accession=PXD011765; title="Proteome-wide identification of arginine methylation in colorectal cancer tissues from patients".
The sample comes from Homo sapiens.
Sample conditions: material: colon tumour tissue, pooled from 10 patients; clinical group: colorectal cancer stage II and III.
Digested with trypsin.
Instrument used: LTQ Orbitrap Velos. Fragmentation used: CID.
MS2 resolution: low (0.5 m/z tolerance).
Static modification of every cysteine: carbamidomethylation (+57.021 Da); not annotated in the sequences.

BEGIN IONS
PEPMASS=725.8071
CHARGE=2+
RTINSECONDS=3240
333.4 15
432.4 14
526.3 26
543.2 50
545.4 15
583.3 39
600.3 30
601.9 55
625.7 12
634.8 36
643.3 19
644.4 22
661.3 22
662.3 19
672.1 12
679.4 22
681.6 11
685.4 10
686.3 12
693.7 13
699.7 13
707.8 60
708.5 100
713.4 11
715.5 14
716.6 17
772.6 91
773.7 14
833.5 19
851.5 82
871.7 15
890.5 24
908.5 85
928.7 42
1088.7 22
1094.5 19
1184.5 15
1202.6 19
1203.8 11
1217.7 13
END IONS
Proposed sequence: GQGNWGPP(ox)GGEMTF (55%); alternatively GQGNWGPPGGEM(ox)TF (15%); alternatively GQGNWGP(ox)PGGEMTF (5%)
Precursor neutral mass: 1449.600 Da
Assigned peaks (best match): b5-NH3 (526.3), b5 (543.2), b6-NH3 (583.3), b6 (600.3), b7-H2O (679.4), y8-H2O (833.5), y8 (851.5), y9 (908.5), y10 (1094.5), b12 (1184.5)